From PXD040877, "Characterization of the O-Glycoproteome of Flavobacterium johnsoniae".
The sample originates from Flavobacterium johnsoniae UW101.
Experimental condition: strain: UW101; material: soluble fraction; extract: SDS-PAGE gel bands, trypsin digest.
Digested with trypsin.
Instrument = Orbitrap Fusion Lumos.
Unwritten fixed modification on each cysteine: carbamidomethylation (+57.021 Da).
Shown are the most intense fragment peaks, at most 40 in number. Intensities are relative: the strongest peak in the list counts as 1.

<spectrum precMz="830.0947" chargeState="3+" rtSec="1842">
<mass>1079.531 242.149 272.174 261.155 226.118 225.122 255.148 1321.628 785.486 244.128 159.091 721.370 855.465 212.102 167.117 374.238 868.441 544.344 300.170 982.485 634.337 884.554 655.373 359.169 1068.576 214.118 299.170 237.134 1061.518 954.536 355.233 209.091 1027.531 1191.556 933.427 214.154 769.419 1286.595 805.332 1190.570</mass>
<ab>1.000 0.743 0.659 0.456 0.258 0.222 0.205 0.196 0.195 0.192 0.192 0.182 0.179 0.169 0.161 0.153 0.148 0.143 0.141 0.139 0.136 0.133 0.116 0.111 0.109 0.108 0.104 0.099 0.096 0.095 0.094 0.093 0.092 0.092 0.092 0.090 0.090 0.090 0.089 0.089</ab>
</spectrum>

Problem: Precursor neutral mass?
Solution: The value is 2487.262 Da, the product of (m/z − 1.00728) and 3.

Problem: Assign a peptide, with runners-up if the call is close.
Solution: WIQDKLAVNVNQPNFSTEEKK
Reliability: 0.99

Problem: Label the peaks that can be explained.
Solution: 1079.531 = y9+, 242.149 = internal IQ, 272.174 = a2+, 226.118 = internal QP, 1321.628 = y11+, 244.128 = internal DK, 159.091 = Imm-W, 721.370 = y6+, 855.465 = b7+, 212.102 = internal PN, 868.441 = y7+, 300.170 = b2+, 982.485 = y8+, 634.337 = y5+, 359.169 = internal PNF, 1068.576 = b9+, 214.118 = internal VN, 1061.518 = y9-H2O+, 954.536 = b8+, 214.154 = internal IQ-CO, 1190.570 = y10-NH3+

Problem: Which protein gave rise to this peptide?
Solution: oxoglutarate dehydrogenase (succinyl-transferring) (kgd, A5FKI2), residues 169 to 189.

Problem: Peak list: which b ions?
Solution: b2, b7, b8 and b9.

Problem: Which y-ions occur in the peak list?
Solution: y5, y6, y7, y8, y9 and y11.